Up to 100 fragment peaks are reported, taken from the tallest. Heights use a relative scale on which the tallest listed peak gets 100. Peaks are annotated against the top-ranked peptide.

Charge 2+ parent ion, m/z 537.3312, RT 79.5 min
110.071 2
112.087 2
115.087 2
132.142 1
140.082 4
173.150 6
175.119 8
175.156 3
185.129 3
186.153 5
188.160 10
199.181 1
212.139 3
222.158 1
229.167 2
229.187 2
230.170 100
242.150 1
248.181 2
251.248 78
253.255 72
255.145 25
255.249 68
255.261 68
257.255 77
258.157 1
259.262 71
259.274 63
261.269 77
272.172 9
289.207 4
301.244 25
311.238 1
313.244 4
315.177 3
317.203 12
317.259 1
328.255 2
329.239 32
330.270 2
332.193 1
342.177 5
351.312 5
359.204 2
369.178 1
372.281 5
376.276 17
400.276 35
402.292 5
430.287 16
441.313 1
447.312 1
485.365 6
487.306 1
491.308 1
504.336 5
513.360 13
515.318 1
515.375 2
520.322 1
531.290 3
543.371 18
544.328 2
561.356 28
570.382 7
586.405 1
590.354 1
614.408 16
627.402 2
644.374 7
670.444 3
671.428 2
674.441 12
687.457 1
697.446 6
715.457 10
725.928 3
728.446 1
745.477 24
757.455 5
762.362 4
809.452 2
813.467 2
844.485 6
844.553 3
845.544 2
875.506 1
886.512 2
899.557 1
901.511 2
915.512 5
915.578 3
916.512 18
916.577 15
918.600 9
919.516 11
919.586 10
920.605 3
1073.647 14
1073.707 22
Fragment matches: immonium R-NH3 112.087, y(1) 175.119, whole tag 230.170, y(2)-NH3 255.145, y(2) 272.172, a(1) 289.207, b(1) 317.203, y(3)-NH3 342.177, y(3) 359.204, a(2) 402.292, b(2) 430.287, a(3) 515.375, y(5) 531.290, b(3) 543.371, b(4) 614.408, y(6) 644.374, a(5) 687.457, b(5)-H2O 697.446, b(5) 715.457, y(7) 757.455, p 1073.647
Suggested sequence: (+229.16)-SILATSPR
P(correct): 0.90
PTMs: a TMT 6/10/11-plex tag on the N-terminus
Calculated mass: 1072.6443 Da
Precursor mass error: +3.3 ppm
Taxon: Mytilus galloprovincialis
Measured neutral mass: 1072.648 Da

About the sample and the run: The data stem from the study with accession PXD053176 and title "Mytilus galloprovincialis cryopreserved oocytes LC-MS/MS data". The sample originates from Mytilus galloprovincialis. Proteins were digested with trypsin. Acquisition was done on LTQ Orbitrap Elite.